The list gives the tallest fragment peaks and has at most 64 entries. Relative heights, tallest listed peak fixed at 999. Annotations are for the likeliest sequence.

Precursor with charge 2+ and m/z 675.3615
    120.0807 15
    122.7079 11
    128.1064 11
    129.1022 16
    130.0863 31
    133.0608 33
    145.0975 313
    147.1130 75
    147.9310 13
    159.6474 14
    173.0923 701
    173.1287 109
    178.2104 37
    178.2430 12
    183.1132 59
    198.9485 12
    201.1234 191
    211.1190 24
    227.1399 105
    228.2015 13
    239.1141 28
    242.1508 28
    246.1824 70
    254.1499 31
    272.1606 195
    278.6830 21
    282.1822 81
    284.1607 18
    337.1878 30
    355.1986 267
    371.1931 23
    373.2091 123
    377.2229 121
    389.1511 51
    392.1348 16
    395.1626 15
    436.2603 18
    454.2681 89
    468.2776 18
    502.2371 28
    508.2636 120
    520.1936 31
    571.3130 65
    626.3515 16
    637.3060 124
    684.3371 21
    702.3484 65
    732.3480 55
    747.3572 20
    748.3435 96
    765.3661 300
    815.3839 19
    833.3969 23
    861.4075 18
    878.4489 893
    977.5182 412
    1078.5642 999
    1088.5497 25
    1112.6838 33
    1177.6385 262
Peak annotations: y1 at 147.1130; y2 at 246.1824; y3 at 377.2229; y4 at 508.2636; y5 at 637.3060; y6 at 765.3661; y7 at 878.4489; y8 at 977.5182; y9 at 1078.5642; y10 at 1177.6385; b2 at 173.0923; b3 at 272.1606; b4 at 373.2091; y1-18 at 129.1022; y1-17 at 130.0863; y6-18 at 747.3572; y6-17 at 748.3435; b3-18 at 254.1499; b4-18 at 355.1986; b5-18 at 454.2681; a2 at 145.0975; internal VT-28 at 173.1287; internal VT-18 at 183.1132; internal VT at 201.1234; internal LQ at 242.1508; internal LQE at 371.1931; internal QEM at 389.1511; internal EMM at 392.1348; internal LQEM at 502.2371; internal QEMM at 520.1936
Top candidate: TAVTVLQEMMVK
Confidence in the match: 99%
Modified residues: none | Calculated monoisotopic mass: 1348.7094 Da | Error: -0.7 ppm | Explained intensity: 87% | Bond coverage: 10 of 11 | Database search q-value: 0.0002

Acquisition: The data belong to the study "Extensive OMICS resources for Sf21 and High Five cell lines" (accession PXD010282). The study covers Spodoptera frugiperda and Trichoplusia ni. Conditions of this sample: strain: High Five; material: cells; extract: tryptic peptides, high pH reversed-phase prefractionated; method: MaxQuant Andromeda peak list, HCD FTMS. Proteolysis: trypsin. Fragment peaks have been charge-reduced to 1+ wherever their charge could be determined.